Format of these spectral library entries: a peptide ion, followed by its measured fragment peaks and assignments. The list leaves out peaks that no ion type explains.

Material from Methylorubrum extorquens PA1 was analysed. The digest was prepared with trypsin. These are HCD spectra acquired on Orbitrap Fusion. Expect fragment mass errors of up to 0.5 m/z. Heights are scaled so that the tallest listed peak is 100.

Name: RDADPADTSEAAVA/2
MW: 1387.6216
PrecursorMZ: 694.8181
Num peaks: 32
129.2 7 a1
189.1 17 y2
421.6 17 b8²⁺
442.4 3 y5-H2O
456.3 20 b9-H2O²⁺
458.2 25 b4
459.1 3 b4 iso1
460.3 3 y5
520.8 100 b10-H2O²⁺
529.8 44 b10²⁺
547.2 6 y6
548.0 3 y6 iso1
556.4 20 b11-H2O²⁺
565.3 68 b11²⁺
591.8 9 b12-H2O²⁺
600.9 36 b12²⁺
626.4 10 b6
627.3 3 b6 iso1
630.3 3 y7-H2O
741.3 20 b7
742.3 4 b7 iso1
842.4 18 b8
843.5 4 b8 iso1
911.4 9 b9-H2O
929.4 5 b9
1058.5 13 b10
1059.6 3 b10 iso1
1129.6 8 b11
1130.6 2 b11 iso1
1172.6 3 a12
1200.7 21 b12
1201.6 5 b12 iso1
How sure: 99%